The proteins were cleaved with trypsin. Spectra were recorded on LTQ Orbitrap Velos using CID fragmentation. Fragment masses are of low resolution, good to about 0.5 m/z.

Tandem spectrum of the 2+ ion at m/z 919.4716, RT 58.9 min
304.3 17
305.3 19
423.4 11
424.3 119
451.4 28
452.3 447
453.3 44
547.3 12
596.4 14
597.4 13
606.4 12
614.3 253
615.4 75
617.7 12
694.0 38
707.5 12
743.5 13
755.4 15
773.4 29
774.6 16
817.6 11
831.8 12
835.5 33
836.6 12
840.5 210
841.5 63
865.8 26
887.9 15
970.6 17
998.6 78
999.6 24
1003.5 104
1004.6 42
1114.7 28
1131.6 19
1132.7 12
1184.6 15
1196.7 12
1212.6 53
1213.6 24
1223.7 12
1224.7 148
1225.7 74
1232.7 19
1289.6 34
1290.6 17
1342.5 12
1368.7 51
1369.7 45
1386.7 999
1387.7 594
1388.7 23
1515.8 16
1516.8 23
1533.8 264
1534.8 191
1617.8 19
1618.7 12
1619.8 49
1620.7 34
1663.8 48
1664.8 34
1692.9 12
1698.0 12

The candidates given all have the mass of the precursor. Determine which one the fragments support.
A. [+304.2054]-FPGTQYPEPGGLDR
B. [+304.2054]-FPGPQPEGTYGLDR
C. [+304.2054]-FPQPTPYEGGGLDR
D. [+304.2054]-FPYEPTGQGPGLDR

[+304.2054]-FPGTQYPEPGGLDR (A).

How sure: 99%
Peaks accounted for: {"a1": 424.3, "b1": 452.3, "b1 M+1": 453.3, "y6": 614.3, "y6 M+1": 615.4, "y13 2+": 694.0, "b5": 835.5, "b5 M+1": 836.6, "y8": 840.5, "y8 M+1": 841.5, "b6": 998.6, "b6 M+1": 999.6, "y9": 1003.5, "y9 M+1": 1004.6, "y10-NH3": 1114.7, "b8": 1224.7, "b8 M+1": 1225.7, "y12": 1289.6, "y12 M+1": 1290.6, "y13-H2O": 1368.7, "y13": 1386.7, "y13 M+1": 1387.7, "b13": 1663.8, "b13 M+1": 1664.8}